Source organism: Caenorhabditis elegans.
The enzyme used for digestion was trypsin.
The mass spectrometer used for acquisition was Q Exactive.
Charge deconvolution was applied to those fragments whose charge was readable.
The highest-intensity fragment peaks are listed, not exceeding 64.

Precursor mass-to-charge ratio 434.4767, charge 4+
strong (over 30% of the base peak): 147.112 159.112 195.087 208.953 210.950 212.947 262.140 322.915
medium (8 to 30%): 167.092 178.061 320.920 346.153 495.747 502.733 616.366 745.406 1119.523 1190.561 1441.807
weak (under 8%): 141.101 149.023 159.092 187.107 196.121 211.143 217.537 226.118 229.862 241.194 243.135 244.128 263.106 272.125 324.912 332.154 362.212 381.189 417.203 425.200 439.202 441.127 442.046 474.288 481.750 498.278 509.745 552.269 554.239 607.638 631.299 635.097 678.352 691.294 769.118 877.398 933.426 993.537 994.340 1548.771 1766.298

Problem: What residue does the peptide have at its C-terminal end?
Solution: Lysine (K)

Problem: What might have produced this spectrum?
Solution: SVGHIMDHLEAAIVDK 99%

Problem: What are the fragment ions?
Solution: 147.112 y1 | 262.140 y2 | 474.288 y4 | 616.366 y6 | 745.406 y7 | 498.278 y9^2 | 1548.771 y14 | 187.107 b2 | 244.128 b3 | 381.189 b4 | 877.398 b8 | 439.202 b8^2 | 495.747 b9^2 | 1119.523 b10 | 1190.561 b11 | 631.299 b12^2 | 226.118 b3-H2O | 159.112 a2 | 167.092 int(GH-CO) | 195.087 int(GH) | 243.135 int(LE) | 272.125 int(EAA)

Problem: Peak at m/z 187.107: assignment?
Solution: The signal at m/z 187.107 is annotated b2: the first 2 residues (SV), charge 1+.